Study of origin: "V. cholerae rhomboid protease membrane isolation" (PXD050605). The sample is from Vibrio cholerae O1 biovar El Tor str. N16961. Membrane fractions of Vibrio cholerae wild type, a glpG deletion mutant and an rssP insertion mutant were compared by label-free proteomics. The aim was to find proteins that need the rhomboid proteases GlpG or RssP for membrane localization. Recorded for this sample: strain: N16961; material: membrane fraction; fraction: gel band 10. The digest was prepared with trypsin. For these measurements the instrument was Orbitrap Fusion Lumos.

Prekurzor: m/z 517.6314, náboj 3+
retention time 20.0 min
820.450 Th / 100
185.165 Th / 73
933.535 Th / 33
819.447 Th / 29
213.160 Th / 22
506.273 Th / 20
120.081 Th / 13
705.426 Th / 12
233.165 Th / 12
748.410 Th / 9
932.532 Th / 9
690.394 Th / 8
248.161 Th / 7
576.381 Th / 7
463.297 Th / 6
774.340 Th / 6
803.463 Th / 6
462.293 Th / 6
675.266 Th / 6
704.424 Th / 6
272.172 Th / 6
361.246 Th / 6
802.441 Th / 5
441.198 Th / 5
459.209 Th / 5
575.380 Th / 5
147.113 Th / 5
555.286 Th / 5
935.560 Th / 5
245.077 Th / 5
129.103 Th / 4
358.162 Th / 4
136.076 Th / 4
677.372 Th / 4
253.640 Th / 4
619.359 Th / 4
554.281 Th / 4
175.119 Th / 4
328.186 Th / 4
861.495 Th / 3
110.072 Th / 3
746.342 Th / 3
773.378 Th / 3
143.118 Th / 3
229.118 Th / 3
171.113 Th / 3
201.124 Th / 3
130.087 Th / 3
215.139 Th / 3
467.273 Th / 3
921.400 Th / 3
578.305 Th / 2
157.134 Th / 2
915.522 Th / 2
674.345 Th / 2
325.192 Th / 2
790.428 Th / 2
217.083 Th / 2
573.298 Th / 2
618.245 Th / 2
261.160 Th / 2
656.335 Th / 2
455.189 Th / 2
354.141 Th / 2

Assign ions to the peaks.
* 110.072 = imm. H
* 136.076 = imm. Y
* 157.134 = a2
* 175.119 = y1
* 253.640 = y4^2+
* 506.273 = y4
* 578.305 = b5
* 619.359 = y5
* 677.372 = b6
* 690.394 = y6
* 748.410 = b7
* 861.495 = b8
* 932.532 = b9

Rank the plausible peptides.
- ALHQQVAIALPAYR (0.99)